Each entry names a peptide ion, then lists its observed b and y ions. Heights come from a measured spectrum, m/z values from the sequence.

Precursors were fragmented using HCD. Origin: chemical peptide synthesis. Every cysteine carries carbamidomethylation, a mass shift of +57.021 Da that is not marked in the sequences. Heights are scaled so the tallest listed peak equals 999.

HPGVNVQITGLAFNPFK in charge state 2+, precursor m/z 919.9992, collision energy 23
147.1128	20	y1+
235.1190	999	b2+
391.2340	150	y3+
505.2769	50	y4+
594.3302	40	b12++
604.3202	40	b6+
652.3453	30	y5+
667.8644	10	b13++
723.3824	40	y6+
724.8859	30	b14++
732.3787	20	b7+
802.9434	20	y15++
845.4628	40	b8+
851.4698	959	y16++
893.4880	40	y8+
946.5105	20	b9+
994.5356	80	y9+
1107.6198	30	y10+
1116.6160	30	b11+
1187.6531	20	b12+
1235.6783	50	y11+
1334.7216	50	b13+
1448.7897	140	y13+
1604.8795	430	y15+

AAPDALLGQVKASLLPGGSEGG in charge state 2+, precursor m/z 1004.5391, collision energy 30
262.1034	10	y3+
349.1354	10	y4+
355.1612	30	b4+
406.1569	10	y5+
426.1983	50	b5+
463.1783	20	y6+
539.2824	120	b6+
560.2311	999	y7+
652.3665	70	b7+
673.3151	80	y8+
709.3879	20	b8+
837.4465	40	b9+
936.5149	60	b10+
1072.5634	30	y12+
1135.6470	20	b12+
1171.6317	10	y13+
1222.6790	10	b13+
1335.7631	20	b14+
1356.7118	50	y15+
1448.8472	60	b15+
1469.7958	20	y16+

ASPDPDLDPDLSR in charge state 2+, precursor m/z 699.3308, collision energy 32
159.0764	70	b2+
175.1190	30	y1+
262.1510	30	y2+
371.1561	20	b4+
375.2350	150	y3+
490.2620	10	y4+
514.2563	939	y9++
571.7698	80	y10++
587.3148	999	y5+
620.2962	200	y11++
663.8123	40	y12++
702.3417	210	y6+
815.4258	190	y7+
930.4527	110	y8+
1027.5055	649	y9+
1142.5323	80	y10+
1239.5852	40	y11+

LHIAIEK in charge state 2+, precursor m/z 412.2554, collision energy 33
147.1128	599	y1+
251.1503	999	b2+
276.1554	400	y2+
355.7134	599	y6++
364.2343	200	b3+
460.2766	400	y4+
573.3607	400	y5+

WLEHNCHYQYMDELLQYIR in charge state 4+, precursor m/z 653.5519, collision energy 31
175.1190	160	y1+
288.2030	110	y2+
290.1661	10	y4++
300.1707	10	b2+
346.7081	60	y5++
451.2664	500	y3+
566.2722	20	b4+
570.7376	50	b8++
579.3250	999	y4+
634.7669	330	b9++
692.4090	509	y5+
716.2986	360	b10++
781.8188	120	b11++
805.4930	80	y6+
839.3323	619	b12++
840.3458	200	b6+
903.8536	799	b13++
960.3956	180	b14++
977.4047	60	b7+
1049.5626	20	y8+
1140.4680	60	b8+
1268.5266	50	b9+

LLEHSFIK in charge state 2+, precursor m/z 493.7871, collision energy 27
147.1128	280	y1+
227.1754	390	b2+
260.1969	70	y2+
316.1818	60	y5++
356.2180	40	b3+
380.7030	200	y6++
407.2653	50	y3+
437.2451	569	y7++
493.2769	799	b4+
580.3090	40	b5+
631.3562	350	y5+
727.3774	200	b6+
760.3988	999	y6+
840.4614	170	b7+
873.4828	270	y7+

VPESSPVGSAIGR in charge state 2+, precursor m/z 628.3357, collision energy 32
175.1190	20	y1+
197.1284	140	b2+
232.1404	40	y2+
326.1711	100	b3+
345.2245	20	y3+
378.7218	90	y8++
413.2031	40	b4+
416.2616	30	y4+
422.2378	20	y9++
500.2351	50	b5+
503.2936	30	y5+
560.3151	210	y6+
578.8015	889	y12++
597.2878	20	b6+
659.3835	80	y7+
696.3563	10	b7+
756.4363	999	y8+
843.4683	270	y9+
930.5003	629	y10+
1059.5430	400	y11+
1156.5957	100	y12+